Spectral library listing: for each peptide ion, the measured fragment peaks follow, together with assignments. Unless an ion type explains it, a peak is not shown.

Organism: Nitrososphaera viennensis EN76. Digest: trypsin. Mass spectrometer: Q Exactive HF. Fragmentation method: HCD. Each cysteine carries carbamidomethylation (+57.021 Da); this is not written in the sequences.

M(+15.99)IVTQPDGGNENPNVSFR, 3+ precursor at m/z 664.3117
175.118 ... 923 "y1", 185.092 ... 348 "int PD-CO", 197.128 ... 252 "b2-CH4SO", 201.122 ... 288 "int VT", 212.102 ... 1096 "int NP", 213.086 ... 926 "int PD", 226.082 ... 474 "int NE-H2O", 230.113 ... 586 "int TQ",
233.131 ... 4453 "a2", 244.091 ... 524 "int NE", 261.126 ... 3154 "b2", 270.107 ... 495 "int PDG", 296.196 ... 538 "b3-CH4SO", 311.170 ... 544 "int PNV", 322.186 ... 553 "y2", 327.128 ... 267 "int PDGG",
332.199 ... 455 "a3", 351.681 ... 365 "y6-NH3 2+", 358.134 ... 326 "int NEN", 360.194 ... 6294 "b3", 409.218 ... 2727 "y3", 441.171 ... 671 "int PDGGN", 443.231 ... 839 "b4-H2O", 461.241 ... 786 "b4",
508.286 ... 1257 "y4", 570.214 ... 1334 "int PDGGNE", 571.289 ... 918 "b5-H2O", 589.299 ... 1370 "b5", 605.303 ... 322 "y5-NH3", 622.329 ... 1392 "y5", 693.307 ... 769 "y13-NH3 2+", 701.818 ... 706 "y13 2+",
702.350 ... 342 "y6-NH3", 719.381 ... 10000 "y6", 816.405 ... 345 "y7-NH3", 833.424 ... 2859 "y7", 915.424 ... 335 "b9", 945.442 ... 383 "y8-NH3", 962.466 ... 784 "y8", 1076.511 ... 279 "y9",
1158.506 ... 288 "b11", 1173.529 ... 264 "y11-NH3", 1190.547 ... 456 "y11", 1272.549 ... 239 "b12", 1385.599 ... 387 "y13-NH3", 1402.626 ... 356 "y13"
Assignment confidence: 0.99

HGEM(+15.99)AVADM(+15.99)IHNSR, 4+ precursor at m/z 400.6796
175.118 ... 6367 "y1", 195.087 ... 2105 "b2", 236.086 ... 2285 "b4 2+", 262.149 ... 2281 "y2", 324.130 ... 2679 "b3", 376.194 ... 4190 "y3", 448.220 ... 6171 "y8-CH4SO 2+", 471.165 ... 6138 "b4",
480.220 ... 10000 "y8 2+", 513.251 ... 5250 "y4", 542.203 ... 6671 "b5"
Assignment confidence: 0.99